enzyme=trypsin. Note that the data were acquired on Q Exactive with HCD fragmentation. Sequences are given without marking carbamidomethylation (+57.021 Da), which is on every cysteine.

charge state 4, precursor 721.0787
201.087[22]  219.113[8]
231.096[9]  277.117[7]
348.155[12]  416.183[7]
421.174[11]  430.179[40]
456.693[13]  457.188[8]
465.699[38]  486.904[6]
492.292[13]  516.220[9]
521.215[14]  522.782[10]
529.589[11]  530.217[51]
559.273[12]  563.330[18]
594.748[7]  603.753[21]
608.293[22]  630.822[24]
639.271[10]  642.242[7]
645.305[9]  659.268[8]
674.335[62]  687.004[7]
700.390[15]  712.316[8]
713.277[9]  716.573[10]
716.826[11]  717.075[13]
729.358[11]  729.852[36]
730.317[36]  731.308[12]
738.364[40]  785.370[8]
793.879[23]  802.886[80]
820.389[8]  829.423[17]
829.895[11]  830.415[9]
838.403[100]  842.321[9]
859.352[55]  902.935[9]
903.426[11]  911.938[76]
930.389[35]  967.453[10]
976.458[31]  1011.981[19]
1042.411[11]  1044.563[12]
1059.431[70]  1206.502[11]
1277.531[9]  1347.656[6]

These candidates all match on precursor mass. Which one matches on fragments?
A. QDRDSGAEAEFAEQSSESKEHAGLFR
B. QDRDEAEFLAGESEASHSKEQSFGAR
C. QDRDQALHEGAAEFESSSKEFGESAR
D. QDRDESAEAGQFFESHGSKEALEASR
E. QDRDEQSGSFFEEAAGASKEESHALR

The answer is QDRDSGAEAEFAEQSSESKEHAGLFR, option A. Number of matched b and y ions: 28 for A, 0 for B, 0 for C, 5 for D and 3 for E.

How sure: near certain
Annotated peaks:
mz,ion
201.087,internal AE
219.113,internal FA
277.117,internal EF
348.155,internal AEF
421.174,b8-H2O++
430.179,b8++
456.693,b9-H2O++
457.188,b9-NH3++
465.699,b9++
492.292,y4+
521.215,b10-H2O++
522.782,y9++
530.217,b10++
559.273,y15+++
563.330,y5+
594.748,b11-H2O++
603.753,b11++
608.293,y16+++
630.822,y11++
639.271,b12++
642.242,b6-NH3+
659.268,b6+
674.335,y12++
700.390,y6+
713.277,b7-NH3+
716.573,prec-H2O++++
716.826,prec-NH3++++
717.075,prec-NH3++++ 13C
729.358,y13-H2O++
729.852,y13-NH3++
738.364,y13++
793.879,y14-H2O++
802.886,y14++
829.423,y7+
829.895,y15-NH3++
838.403,y15++
842.321,b8-NH3+
859.352,b8+
902.935,y16-H2O++
903.426,y16-NH3++
911.938,y16++
930.389,b9+
967.453,y17-H2O++
976.458,y17++
1011.981,y18++
1042.411,b10-NH3+
1044.563,y9+
1059.431,b10+
1206.502,b11+
1277.531,b12+
1347.656,y12+